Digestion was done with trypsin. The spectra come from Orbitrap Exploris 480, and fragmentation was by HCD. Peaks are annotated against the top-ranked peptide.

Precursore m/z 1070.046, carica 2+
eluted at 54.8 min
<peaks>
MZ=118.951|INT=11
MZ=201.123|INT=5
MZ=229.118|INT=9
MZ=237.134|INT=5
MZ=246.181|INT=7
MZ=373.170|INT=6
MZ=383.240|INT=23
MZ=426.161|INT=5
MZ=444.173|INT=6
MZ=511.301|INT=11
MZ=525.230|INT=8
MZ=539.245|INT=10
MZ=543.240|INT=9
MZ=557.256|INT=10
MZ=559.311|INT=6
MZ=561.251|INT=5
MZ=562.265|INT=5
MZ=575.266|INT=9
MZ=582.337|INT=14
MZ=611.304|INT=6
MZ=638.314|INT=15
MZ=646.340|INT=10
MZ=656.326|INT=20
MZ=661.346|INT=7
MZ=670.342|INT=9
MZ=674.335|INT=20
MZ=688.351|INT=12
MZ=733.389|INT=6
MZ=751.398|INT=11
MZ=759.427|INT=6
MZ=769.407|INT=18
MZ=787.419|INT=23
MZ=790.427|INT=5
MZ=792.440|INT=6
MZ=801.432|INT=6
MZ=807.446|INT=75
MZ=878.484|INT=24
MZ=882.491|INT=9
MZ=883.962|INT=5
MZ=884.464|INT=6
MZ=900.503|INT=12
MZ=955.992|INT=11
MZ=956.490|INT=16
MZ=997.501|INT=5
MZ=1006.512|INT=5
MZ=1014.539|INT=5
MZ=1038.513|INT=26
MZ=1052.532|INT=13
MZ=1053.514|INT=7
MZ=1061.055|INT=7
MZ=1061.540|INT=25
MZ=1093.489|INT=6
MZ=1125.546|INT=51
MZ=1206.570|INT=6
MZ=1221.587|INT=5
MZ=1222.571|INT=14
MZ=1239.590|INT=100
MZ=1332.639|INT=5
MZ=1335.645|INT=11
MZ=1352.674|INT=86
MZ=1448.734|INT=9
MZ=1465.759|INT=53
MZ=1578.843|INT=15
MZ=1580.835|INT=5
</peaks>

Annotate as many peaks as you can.
246.181 = y2, 383.240 = y3, 511.301 = y4, 582.337 = y5, 807.446 = y7, 878.484 = y8, 1038.513 = y9, 1125.546 = y10, 1239.590 = y11, 1352.674 = y12, 1465.759 = y13, 733.389 = y13²⁺, 1578.843 = y14, 883.962 = y16²⁺, 955.992 = y18²⁺, 229.118 = b2, 373.170 = b4, 561.251 = b6, 674.335 = b7, 787.419 = b8, 900.503 = b9, 1014.539 = b10, 1332.639 = b13, 790.427 = y7-NH3, 1221.587 = y11-H2O, 1222.571 = y11-NH3, 1335.645 = y12-NH3, 1448.734 = y13-NH3, 543.240 = b6-H2O, 656.326 = b7-H2O, 769.407 = b8-H2O, 882.491 = b9-H2O, 201.123 = a2, 646.340 = a7, 759.427 = a8, 1061.540 = parent-NH3²⁺, 237.134 = int HV, 661.346 = int PQAQHV, 884.464 = y16²⁺+i, 956.490 = y18²⁺+i

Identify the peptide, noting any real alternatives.
VEGSSTLLLNSC(cam)APQAQHVK
Est. probability: 0.99

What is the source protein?
Inositol 2-dehydrogenase (iolG_1, A0A6N2WUL4, Bacteroides intestinalis), residues 269 to 288 (other genes whose proteins hold it: 2).

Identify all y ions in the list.
y2, y3, y4, y5, y7, y8, y9, y10, y11, y12, y13, y14, y16 and y18.

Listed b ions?
b2, b4, b6, b7, b8, b9, b10 and b13.